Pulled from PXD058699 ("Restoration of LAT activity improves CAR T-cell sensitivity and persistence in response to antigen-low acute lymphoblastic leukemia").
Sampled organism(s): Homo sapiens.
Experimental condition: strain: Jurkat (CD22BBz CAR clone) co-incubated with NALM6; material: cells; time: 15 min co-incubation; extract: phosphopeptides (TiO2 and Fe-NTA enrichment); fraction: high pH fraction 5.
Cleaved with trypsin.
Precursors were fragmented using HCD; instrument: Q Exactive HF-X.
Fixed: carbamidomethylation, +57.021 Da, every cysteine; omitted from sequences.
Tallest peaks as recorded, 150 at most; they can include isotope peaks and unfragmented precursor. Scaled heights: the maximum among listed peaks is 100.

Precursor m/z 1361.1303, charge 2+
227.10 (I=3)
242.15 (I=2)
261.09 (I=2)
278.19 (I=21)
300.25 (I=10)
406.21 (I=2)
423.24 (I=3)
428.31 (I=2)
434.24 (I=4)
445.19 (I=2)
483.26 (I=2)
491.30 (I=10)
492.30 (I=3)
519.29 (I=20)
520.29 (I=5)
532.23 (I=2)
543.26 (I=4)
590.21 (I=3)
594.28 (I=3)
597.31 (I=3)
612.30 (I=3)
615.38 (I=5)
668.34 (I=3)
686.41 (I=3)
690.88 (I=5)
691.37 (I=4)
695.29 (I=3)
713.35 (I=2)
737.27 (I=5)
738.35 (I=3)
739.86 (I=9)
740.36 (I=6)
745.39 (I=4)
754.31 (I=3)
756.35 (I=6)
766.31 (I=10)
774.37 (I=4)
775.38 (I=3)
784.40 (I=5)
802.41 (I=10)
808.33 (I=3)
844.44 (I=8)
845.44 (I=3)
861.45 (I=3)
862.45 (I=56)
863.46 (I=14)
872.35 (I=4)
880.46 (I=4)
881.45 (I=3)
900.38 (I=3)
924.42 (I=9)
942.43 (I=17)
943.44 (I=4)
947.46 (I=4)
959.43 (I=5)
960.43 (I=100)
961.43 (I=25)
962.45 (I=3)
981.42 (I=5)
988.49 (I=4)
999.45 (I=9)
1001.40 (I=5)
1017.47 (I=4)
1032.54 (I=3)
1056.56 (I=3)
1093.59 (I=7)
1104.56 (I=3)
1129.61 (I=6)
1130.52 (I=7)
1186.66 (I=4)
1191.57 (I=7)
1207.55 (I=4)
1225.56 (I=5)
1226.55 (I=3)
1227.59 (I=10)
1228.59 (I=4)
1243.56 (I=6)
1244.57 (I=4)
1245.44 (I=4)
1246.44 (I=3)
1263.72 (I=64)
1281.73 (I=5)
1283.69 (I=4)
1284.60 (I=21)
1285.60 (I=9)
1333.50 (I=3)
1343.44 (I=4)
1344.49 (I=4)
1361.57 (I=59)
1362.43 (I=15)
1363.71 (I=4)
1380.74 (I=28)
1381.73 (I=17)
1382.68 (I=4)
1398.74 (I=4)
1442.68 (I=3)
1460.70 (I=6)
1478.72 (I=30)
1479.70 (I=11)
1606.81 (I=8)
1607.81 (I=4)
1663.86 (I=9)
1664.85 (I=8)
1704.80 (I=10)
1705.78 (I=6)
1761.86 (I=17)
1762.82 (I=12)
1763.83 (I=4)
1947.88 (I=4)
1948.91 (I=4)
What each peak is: y2 at 278.19, y3 at 445.19, y4 at 532.23, y5 at 695.29, y6 at 766.31, y10 at 1130.52, y11 at 1227.59, y12 at 1284.60, y14 at 1478.72, y14^2+ at 739.86, y16 at 1704.80, y18 at 1947.88, b8 at 774.37, b9 at 960.43, b10 at 1017.47, b12 at 1243.56, b18 at 1761.86, y4-H3PO4 at 434.24, y5-H3PO4 at 597.31, y6-H3PO4 at 668.34, y8-H3PO4 at 862.45, y10-H3PO4 at 1032.54, y11-H3PO4 at 1129.61, y13-H3PO4 at 1283.69, y14-H3PO4 at 1380.74, y14-H2O at 1460.70, y14-H3PO4^2+ at 690.88, y16-H3PO4 at 1606.81, y17-H3PO4 at 1663.86, b6-H2O at 612.30, b8-H2O at 756.35, b9-H2O at 942.43, b10-H2O at 999.45, b12-H2O at 1225.56, PE internal at 227.10, IQ internal at 242.15, PPGPG internal at 406.21, PPGPGI internal at 519.29, PPGPGI internal iso1 at 520.29, y14-H3PO4^2+ iso1 at 691.37, b8 iso1 at 775.38, b9-H2O iso1 at 943.44, b9 iso1 at 961.43, y11 iso1 at 1228.59, b12 iso1 at 1244.57, y12 iso1 at 1285.60, y14-H3PO4 iso1 at 1381.73, y16-H3PO4 iso1 at 1607.81, y17-H3PO4 iso1 at 1664.85
Top candidate: ETIQGTGSWGPEPPGPGIPPAYSS(+79.97)PR(+6.02) [0.95]
PTMs: phosphorylation on S24 and a heavy SILAC label on R26 | Elemental formula: C112[13C]6H176N31O41P | Calculated mass: 2720.2579 Da | Error: -4.4 ppm | Intensity explained: 57%